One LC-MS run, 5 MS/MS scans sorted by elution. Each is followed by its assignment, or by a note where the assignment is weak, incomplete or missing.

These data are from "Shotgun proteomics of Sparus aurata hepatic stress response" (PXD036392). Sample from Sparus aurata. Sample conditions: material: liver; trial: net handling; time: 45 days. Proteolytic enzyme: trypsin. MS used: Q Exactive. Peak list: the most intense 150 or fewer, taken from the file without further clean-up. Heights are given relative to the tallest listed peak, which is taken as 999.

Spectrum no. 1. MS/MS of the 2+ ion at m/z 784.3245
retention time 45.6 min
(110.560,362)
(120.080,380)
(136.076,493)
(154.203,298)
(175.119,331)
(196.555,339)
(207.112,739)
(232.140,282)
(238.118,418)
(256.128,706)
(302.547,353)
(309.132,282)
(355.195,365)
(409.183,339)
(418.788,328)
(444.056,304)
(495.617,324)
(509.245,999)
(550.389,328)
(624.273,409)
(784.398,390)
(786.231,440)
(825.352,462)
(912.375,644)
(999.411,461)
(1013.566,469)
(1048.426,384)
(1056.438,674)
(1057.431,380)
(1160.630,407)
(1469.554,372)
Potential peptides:
#1 SFGGYGSSSNN[Deamidated]GGYGR (0.98)
Modifications: deamidation on N11
Bond coverage: 8 of 15
Annotation: y5+ at 509.245; a2+ at 207.112; y11+ at 1056.438; y9+ at 912.375; imm. Y at 136.076; y8+ at 825.352; y10+ at 999.411; y6+ at 624.273; imm. F at 120.080; y1+ at 175.119; y2+ at 232.140

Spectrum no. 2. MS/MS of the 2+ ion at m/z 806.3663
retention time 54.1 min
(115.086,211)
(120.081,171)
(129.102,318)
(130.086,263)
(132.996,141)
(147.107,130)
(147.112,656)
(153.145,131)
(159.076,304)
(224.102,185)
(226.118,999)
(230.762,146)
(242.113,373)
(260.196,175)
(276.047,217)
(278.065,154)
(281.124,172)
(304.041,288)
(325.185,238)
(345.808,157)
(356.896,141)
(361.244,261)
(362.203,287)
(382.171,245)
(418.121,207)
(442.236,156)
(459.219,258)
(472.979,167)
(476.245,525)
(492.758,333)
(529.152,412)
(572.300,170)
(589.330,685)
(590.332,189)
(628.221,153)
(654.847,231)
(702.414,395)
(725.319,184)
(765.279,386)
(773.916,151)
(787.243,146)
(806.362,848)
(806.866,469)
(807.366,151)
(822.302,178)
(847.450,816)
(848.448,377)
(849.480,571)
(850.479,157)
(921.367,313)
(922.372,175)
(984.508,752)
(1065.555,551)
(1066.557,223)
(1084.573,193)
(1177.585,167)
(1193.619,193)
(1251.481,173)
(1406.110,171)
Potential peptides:
#1 C[Pyro-carbamidomethyl]C[Carbamidomethyl]PQVHGVTNDTIK (0.90)
Modifications: cyclised carbamidomethylation on C1 and carbamidomethylation on C2
Bond coverage: 9 of 13
Annotation: int. PQ at 226.118; precursor++ at 806.362; y8+ at 847.450; y9+ at 984.508; y1+ at 147.112; precursor++ isotope at 806.866; b4+ at 529.152; b6+ at 765.279; y8+ isotope at 848.448; y9++ at 492.758; y1-H2O+ at 129.102; b8+ at 921.367; b2+ at 304.041; y1-NH3+ at 130.086; y3+ at 361.244; int. PQV at 325.185; y12++ at 654.847; a2+ at 276.047; y11-H2O+ at 1193.619; b7+ at 822.302; y2+ at 260.196; b8+ isotope at 922.372; b11+ at 1251.481; y5-H2O+ at 572.300; b5+ at 628.221; precursor++ 2nd isotope at 807.366

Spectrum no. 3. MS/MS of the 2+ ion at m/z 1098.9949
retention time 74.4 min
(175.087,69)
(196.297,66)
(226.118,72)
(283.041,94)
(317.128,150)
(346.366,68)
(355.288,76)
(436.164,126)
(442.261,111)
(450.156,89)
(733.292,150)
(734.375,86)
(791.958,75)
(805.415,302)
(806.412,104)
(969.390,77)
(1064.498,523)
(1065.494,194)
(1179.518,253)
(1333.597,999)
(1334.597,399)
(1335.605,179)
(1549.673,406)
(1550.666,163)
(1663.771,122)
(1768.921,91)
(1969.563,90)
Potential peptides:
#1 VGC[Carbamidomethyl]FALSEPGN[Deamidated]GSDAGAASTTAR (0.90)
Modifications: carbamidomethylation on C3 and deamidation on N11
Bond coverage: 7 of 22
Annotation: y15+ at 1333.597; y12+ at 1064.498; y17+ at 1549.673; y15+ isotope at 1334.597; y9+ at 805.415; y13+ at 1179.518; y12+ isotope at 1065.494; y15+ 2nd isotope at 1335.605; y17+ isotope at 1550.666; b3+ at 317.128; int. GC[Carbamidomethyl]FA at 436.164; y9+ isotope at 806.412; y8+ at 734.375

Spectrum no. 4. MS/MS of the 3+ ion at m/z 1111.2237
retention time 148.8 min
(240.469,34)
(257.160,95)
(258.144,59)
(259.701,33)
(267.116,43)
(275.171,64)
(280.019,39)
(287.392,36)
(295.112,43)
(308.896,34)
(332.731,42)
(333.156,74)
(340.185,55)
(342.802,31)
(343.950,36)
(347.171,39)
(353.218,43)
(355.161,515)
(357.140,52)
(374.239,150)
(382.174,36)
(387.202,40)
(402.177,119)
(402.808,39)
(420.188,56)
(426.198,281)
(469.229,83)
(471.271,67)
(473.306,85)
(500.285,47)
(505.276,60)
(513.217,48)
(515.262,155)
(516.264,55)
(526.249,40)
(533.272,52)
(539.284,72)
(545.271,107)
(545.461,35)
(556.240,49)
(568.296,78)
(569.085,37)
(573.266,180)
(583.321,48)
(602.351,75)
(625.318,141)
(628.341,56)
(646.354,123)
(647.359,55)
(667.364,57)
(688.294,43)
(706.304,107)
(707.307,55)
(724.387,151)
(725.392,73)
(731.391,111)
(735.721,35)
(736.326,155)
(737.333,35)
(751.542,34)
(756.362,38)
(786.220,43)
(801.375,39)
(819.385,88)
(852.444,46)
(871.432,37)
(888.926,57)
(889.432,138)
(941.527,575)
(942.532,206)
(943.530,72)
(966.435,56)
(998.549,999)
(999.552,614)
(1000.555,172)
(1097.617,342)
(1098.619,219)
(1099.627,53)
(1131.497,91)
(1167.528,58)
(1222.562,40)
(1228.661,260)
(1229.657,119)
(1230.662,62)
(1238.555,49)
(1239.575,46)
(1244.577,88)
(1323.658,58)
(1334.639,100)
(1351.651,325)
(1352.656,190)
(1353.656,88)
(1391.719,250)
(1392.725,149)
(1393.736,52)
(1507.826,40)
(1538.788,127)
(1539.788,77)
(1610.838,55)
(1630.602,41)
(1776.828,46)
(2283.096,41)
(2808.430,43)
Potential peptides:
#1 GFQSILGGEYDALP[Oxidation]EQAFYMVGPIEEVVQK with an M+1 precursor (0.90)
Modifications: oxidation on P14
Bond coverage: 19 of 29
Annotation: y9+ at 998.549; y9+ isotope at 999.552; y8+ at 941.527; y10+ at 1097.617; b13+ at 1351.651; y11+ at 1228.661; y12+ at 1391.719; y10+ isotope at 1098.619; y8+ isotope at 942.532; b13+ isotope at 1352.656; y9+ 2nd isotope at 1000.555; b5-H2O+ at 515.262; y3+ at 374.239; y12+ isotope at 1392.725; b9+ at 889.432; y13+ at 1538.788; b6+ at 646.354; y11+ isotope at 1229.657; b4-H2O+ at 402.177; y6+ at 731.391; y2-H2O+ at 257.160; b13+ 2nd isotope at 1353.656; y4+ at 473.306; int. PIEE at 469.229; int. PIEEV at 568.296; y13+ isotope at 1539.788; y5+ at 602.351; b3+ at 333.156; y8+ 2nd isotope at 943.530; y8++ at 471.271; y2+ at 275.171; y11+ 2nd isotope at 1230.662; a5+ at 505.276; y2-NH3+ at 258.144; a13+ at 1323.658; b11+ at 1167.528; int. PIEEVV at 667.364; b4+ at 420.188; b6-H2O+ at 628.341; b5-H2O+ isotope at 516.264; b6+ isotope at 647.359; int. PIE at 340.185; y10+ 2nd isotope at 1099.627; y12+ 2nd isotope at 1393.736; b5+ at 533.272; b12+ at 1238.555; int. AFYM at 513.217; int. YM-CO at 267.116; int. YM at 295.112; int. QAF at 347.171; b9-H2O+ at 871.432; int. AFY at 382.174

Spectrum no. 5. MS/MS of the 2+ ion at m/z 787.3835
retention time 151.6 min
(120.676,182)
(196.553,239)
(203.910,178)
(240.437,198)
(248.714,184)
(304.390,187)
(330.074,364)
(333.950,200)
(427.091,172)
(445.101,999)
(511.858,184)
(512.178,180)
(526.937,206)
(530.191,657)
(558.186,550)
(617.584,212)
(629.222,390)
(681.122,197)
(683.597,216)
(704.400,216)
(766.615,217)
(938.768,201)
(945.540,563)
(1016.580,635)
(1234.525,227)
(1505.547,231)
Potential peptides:
#1 C[Pyro-carbamidomethyl]GEDIALQIVDMVK (0.40)
Annotation: b4+ at 445.101; a5+ at 530.191; y9+ at 1016.580; y8+ at 945.540; b5+ at 558.186; b6+ at 629.222; b3+ at 330.074; y6+ at 704.400; b4-H2O+ at 427.091